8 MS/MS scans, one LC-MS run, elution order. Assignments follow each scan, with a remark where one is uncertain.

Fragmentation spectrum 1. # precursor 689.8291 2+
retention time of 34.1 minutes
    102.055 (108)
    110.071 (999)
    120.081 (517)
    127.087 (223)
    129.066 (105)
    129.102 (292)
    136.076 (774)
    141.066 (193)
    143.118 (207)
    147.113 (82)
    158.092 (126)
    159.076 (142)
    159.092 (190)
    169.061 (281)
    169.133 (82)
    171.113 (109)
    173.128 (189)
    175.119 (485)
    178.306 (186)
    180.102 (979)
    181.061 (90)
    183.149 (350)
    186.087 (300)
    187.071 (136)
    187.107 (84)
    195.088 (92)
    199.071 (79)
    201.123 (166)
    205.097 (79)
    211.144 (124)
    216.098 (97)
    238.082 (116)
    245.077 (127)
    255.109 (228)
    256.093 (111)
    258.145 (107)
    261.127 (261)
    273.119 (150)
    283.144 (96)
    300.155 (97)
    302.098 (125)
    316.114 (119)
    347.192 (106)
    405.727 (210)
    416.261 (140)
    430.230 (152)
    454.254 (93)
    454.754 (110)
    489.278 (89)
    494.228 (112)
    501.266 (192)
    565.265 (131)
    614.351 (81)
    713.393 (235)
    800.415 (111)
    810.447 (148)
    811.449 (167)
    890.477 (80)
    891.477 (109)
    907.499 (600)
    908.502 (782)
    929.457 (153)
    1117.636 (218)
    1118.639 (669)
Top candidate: GQSLEDALAM[Oxidation]AEK (prob. 90%)
Precursor error: -0.7 ppm
Explained intensity: 20%
Backbone bonds with an ion: 6 of 12
Organism: Scylla paramamosain
Fragment ions: 102.055 (immonium E), 129.102 (y1-H2O), 147.113 (y1), 158.092 (a2), 169.061 (b2-NH3), 186.087 (b2), 255.109 (b3-H2O), 256.093 (b3-NH3), 258.145 (y2-H2O), 273.119 (b3), 347.192 (y3), 430.230 (y4-CH4SO), 494.228 (y4), 501.266 (y5-CH4SO), 565.265 (y5), 614.351 (y6-CH4SO), 800.415 (y8-CH4SO), 929.457 (y9-CH4SO)

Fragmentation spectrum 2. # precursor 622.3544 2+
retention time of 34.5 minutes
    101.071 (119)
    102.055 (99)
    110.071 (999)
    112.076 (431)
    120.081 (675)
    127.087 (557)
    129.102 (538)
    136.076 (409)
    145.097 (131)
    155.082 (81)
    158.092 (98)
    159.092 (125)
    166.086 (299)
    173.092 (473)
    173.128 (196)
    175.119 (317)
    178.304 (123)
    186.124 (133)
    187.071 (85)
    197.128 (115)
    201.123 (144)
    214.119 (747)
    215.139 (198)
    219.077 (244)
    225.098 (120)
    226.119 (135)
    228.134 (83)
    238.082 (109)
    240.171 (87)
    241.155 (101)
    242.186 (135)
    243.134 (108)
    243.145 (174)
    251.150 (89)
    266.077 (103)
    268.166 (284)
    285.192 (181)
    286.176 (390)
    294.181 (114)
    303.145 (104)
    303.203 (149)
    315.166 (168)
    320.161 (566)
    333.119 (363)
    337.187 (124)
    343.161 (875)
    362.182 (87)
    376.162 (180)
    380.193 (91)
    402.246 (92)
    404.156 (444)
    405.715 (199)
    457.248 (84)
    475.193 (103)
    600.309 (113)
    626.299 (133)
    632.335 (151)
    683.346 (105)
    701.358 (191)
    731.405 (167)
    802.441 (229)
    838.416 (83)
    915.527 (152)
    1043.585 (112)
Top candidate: TVQLAVALESGR (prob. 90%)
Precursor error: +0.8 ppm
Explained intensity: 12%
Backbone bonds with an ion: 6 of 11
Organism: Scylla paramamosain
Fragment ions: 101.071 (immonium Q), 102.055 (immonium E), 158.092 (y1-NH3), 173.128 (a2), 175.119 (y1), 201.123 (b2), 632.335 (y6), 731.405 (y7), 802.441 (y8), 915.527 (y9), 1043.585 (y10)

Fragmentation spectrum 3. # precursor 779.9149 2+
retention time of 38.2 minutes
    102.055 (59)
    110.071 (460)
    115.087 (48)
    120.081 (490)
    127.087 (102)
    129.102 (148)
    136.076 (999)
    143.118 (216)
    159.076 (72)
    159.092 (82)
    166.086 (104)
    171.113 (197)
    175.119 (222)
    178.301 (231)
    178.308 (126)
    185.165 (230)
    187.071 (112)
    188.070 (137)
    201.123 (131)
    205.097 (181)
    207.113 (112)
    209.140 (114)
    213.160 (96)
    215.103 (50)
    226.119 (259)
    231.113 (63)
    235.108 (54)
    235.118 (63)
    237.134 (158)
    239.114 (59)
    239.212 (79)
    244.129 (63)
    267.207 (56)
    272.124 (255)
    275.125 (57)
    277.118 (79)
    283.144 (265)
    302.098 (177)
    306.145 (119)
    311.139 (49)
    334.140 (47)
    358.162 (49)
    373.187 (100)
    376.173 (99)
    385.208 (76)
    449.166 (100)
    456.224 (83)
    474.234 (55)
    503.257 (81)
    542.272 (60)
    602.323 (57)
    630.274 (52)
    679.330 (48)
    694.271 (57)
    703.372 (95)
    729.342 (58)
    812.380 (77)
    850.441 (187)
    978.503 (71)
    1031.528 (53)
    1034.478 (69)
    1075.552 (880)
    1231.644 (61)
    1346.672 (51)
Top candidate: IVDGVPQFTVAQER (prob. 99%)
Precursor error: +0.1 ppm
Explained intensity: 34%
Backbone bonds with an ion: 10 of 13
Fragment ions: 102.055 (immonium E), 120.081 (immonium F), 175.119 (y1), 185.165 (a2), 213.160 (b2), 272.124 (internal-VDG), 373.187 (internal-PQF), 385.208 (b4), 474.234 (internal-PQFT), 503.257 (y4), 602.323 (y5), 703.372 (y6), 850.441 (y7), 978.503 (y8), 1075.552 (y9), 1231.644 (y11), 1346.672 (y12)

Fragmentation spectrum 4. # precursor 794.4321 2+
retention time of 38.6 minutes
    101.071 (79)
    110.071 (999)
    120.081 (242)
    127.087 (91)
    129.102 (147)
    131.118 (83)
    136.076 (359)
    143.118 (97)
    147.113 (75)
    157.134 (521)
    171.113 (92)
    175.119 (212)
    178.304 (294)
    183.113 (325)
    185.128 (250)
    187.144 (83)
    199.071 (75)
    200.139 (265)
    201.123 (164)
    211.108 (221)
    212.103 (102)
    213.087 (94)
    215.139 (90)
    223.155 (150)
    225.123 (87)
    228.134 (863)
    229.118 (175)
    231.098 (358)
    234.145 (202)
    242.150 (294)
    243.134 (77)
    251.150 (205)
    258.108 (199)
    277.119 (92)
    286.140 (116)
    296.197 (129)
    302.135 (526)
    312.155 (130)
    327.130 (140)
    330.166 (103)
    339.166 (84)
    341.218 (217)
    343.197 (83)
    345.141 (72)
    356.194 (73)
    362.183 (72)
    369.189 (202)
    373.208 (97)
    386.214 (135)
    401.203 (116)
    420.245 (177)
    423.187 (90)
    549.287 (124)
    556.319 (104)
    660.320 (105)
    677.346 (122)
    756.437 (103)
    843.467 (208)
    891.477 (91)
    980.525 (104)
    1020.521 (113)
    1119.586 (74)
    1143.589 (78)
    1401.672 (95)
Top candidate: LNLQVETIQESVSK (prob. 99%)
Precursor error: -1.2 ppm
Explained intensity: 30%
Backbone bonds with an ion: 10 of 13
Organism: Scylla paramamosain
Fragment ions: 101.071 (immonium Q), 129.102 (y1-H2O), 147.113 (y1), 200.139 (a2), 211.108 (b2-NH3), 228.134 (b2), 234.145 (y2), 312.155 (internal-VET-H2O), 327.130 (internal-QES-H2O), 330.166 (internal-VET), 341.218 (b3), 343.197 (internal-TIQ), 345.141 (internal-QES), 356.194 (internal-NLQ), 420.245 (y4), 549.287 (y5), 660.320 (y6-NH3), 677.346 (y6), 891.477 (y8), 1020.521 (y9), 1119.586 (y10)

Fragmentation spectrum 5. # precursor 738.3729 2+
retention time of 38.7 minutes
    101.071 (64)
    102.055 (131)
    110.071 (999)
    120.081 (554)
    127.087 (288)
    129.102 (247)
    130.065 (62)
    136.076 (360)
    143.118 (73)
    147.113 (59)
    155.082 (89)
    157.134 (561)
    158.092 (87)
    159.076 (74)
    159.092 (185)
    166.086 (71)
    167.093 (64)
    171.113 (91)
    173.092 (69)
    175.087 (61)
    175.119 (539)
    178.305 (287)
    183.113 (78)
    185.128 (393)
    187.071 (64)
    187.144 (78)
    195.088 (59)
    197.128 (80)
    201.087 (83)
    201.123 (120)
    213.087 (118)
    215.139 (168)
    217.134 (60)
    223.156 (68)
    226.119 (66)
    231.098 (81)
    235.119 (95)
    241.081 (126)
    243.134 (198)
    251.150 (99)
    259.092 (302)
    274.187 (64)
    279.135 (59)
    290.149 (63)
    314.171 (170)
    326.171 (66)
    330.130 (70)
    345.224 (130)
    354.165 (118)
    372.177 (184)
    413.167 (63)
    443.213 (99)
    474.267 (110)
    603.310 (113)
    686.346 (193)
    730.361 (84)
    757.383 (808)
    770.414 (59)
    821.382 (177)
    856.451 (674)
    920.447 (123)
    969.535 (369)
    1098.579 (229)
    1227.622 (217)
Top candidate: ALEELVAM[Oxidation]EEAVR (prob. 99%)
Precursor error: -1.7 ppm
Explained intensity: 48%
Backbone bonds with an ion: 10 of 12
Organism: Scylla paramamosain
Fragment ions: 102.055 (immonium E), 157.134 (a2), 158.092 (y1-NH3), 175.119 (y1), 185.128 (b2), 274.187 (y2), 314.171 (b3), 330.130 (internal-EEA), 345.224 (y3), 354.165 (internal-LEE-H2O), 372.177 (internal-LEE), 443.213 (b4), 474.267 (y4), 603.310 (y5), 686.346 (y6-CH4SO), 757.383 (y7-CH4SO), 821.382 (y7), 856.451 (y8-CH4SO), 920.447 (y8), 969.535 (y9-CH4SO), 1098.579 (y10-CH4SO), 1227.622 (y11-CH4SO)

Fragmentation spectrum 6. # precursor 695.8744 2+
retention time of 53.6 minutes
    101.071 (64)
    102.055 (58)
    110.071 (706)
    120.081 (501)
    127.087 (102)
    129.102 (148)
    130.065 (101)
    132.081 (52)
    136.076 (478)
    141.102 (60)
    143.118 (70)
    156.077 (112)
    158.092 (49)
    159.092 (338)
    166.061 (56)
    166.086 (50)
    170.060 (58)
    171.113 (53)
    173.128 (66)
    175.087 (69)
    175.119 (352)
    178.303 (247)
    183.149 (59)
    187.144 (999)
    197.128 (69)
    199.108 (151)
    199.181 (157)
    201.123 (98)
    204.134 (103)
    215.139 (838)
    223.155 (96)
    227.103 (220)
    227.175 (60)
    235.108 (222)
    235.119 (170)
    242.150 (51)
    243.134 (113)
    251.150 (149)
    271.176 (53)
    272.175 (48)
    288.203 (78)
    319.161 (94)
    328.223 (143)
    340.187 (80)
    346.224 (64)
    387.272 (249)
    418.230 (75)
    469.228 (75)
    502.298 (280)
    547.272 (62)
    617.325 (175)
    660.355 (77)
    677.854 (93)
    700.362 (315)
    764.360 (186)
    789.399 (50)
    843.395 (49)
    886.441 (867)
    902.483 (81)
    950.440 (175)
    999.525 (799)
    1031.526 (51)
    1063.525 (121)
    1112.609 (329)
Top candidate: TLILWM[Oxidation]DDVIR (prob. 99%)
Precursor error: +1.2 ppm
Explained intensity: 53%
Backbone bonds with an ion: 9 of 10
Organism: Scylla paramamosain
Fragment ions: 158.092 (y1-NH3), 159.092 (immonium W), 175.119 (y1), 187.144 (a2), 197.128 (b2-H2O), 215.139 (b2), 271.176 (y2-NH3), 288.203 (y2), 328.223 (b3), 387.272 (y3), 502.298 (y4), 617.325 (y5), 700.362 (y6-CH4SO), 764.360 (y6), 886.441 (y7-CH4SO), 950.440 (y7), 999.525 (y8-CH4SO), 1063.525 (y8), 1112.609 (y9-CH4SO)

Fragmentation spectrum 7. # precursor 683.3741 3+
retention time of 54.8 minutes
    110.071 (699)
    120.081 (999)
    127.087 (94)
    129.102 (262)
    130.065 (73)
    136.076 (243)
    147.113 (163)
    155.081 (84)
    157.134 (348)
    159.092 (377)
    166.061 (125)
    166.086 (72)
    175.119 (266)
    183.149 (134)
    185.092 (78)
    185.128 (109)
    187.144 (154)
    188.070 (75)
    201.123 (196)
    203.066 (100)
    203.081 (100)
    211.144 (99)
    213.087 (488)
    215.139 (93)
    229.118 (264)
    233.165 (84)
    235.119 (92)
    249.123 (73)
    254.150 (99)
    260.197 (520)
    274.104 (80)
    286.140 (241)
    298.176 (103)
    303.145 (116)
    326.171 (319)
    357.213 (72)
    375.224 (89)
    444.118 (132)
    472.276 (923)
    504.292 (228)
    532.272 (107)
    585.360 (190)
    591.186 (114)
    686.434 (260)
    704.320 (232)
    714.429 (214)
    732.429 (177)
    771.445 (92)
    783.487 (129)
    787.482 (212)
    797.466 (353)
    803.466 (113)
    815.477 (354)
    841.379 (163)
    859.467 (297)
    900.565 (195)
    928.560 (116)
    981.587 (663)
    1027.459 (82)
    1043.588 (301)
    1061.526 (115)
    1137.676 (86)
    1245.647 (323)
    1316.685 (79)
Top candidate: ALYRPITLDSDAFLPDIK (prob. 99%)
Precursor error: +0.7 ppm
Explained intensity: 59%
Backbone bonds with an ion: 13 of 17
Organism: Scylla paramamosain
Fragment ions: 120.081 (immonium F), 129.102 (y1-H2O), 136.076 (immonium Y), 147.113 (y1), 157.134 (a2), 183.149 (internal-PI-CO), 185.092 (internal-PD-CO), 185.128 (b2), 187.144 (internal-IT-CO), 203.066 (internal-DS), 211.144 (internal-PI), 213.087 (internal-PD), 215.139 (internal-IT), 260.197 (y2), 274.104 (internal-SDA), 326.171 (internal-LPD), 357.213 (y3-H2O), 375.224 (y3), 472.276 (y4), 504.292 (b4), 585.360 (y5), 714.429 (b6), 732.429 (y6), 787.482 (a7), 797.466 (b7-H2O), 803.466 (y7), 815.477 (b7), 900.565 (a8), 928.560 (b8), 1043.588 (b9), 1245.647 (b11), 1316.685 (b12)
Another precursor seems to contribute: VEGVPTPIVLWR/2 at m/z 683.40, with 175.119 (y1), 229.118 (b2), 286.140 (b3), 686.434 (y5), 783.487 (y6), 981.587 (y8), 1137.676 (y10)

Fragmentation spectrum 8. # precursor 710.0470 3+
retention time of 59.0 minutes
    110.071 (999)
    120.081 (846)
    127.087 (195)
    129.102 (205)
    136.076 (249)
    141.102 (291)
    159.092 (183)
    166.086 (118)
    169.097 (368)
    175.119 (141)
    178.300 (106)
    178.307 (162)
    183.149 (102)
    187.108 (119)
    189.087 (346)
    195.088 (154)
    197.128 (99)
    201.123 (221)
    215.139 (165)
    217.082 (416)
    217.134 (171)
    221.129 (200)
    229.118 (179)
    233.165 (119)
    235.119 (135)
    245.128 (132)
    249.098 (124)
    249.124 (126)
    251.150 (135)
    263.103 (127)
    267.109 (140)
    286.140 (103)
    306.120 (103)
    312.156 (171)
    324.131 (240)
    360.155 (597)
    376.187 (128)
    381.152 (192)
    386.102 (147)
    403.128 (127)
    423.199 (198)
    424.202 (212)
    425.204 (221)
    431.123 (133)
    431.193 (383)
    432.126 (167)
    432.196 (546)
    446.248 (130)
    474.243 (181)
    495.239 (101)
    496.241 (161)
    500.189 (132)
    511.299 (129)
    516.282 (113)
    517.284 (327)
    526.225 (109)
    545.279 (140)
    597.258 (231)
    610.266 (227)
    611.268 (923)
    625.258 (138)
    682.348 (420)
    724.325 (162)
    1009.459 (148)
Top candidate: SELTFLDLTVQQIEHLNK (prob. 60%)
Fragment ions: 110.071 (immonium H), 120.081 (immonium F), 129.102 (y1-H2O), 189.087 (a2), 217.082 (b2), 312.156 (b3-H2O), 376.187 (internal-FLD), 511.299 (y4)

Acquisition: Derived from Scylla paramamosain. The protease used was trypsin. The instrument was Orbitrap Fusion Lumos, and the fragmentation method was HCD.